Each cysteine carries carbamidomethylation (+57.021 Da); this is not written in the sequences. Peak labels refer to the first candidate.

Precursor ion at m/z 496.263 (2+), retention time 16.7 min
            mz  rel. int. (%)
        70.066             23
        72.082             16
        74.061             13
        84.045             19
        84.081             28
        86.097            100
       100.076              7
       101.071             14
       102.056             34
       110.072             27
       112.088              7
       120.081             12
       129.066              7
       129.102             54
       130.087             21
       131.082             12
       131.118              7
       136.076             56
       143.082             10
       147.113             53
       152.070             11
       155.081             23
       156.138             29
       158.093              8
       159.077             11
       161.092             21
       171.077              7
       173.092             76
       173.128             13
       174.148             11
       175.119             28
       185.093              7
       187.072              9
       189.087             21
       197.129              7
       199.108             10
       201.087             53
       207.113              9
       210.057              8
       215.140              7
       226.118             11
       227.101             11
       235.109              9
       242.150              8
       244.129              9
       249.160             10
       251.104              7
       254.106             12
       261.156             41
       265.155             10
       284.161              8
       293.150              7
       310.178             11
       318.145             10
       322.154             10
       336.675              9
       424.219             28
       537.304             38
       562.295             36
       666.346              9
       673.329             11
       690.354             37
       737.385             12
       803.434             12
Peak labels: y1+ +R 175.119, y5+ 562.295, y6+ +Q 690.354, y7+ +I 803.434, b2+ +TS 189.087, y1-NH3+ 158.093, y6-NH3+ 673.329, y6-H2O++ 336.675, b2-H2O+ 171.077, b3-H2O+ 284.161, a1+ 74.061, a2+ 161.092, Q-NH3 immonium 84.045, L/I immonium 86.097, Q immonium 101.071, R-NH3 immonium 112.088
Best match: TSIQTQSAR
Reliability: 99%
PTMs: none
Molecular formula: C39H70N14O16
Monoisotopic mass: 990.5094 Da
Intensity explained: 28%
Cleavages seen: 4 of 8
Protein match: RSD-2 domain-containing protein (rsd-2, Q9XUE3)
Organism: Caenorhabditis elegans
Neutral mass: 990.511 Da
Residues whose order the peaks leave open: T1-S2, T5-A8

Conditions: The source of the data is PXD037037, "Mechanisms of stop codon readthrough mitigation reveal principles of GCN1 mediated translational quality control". The study covers Caenorhabditis elegans and Homo sapiens. The digesting enzyme was trypsin. MS2 spectra: HCD, acquired on Q Exactive HF.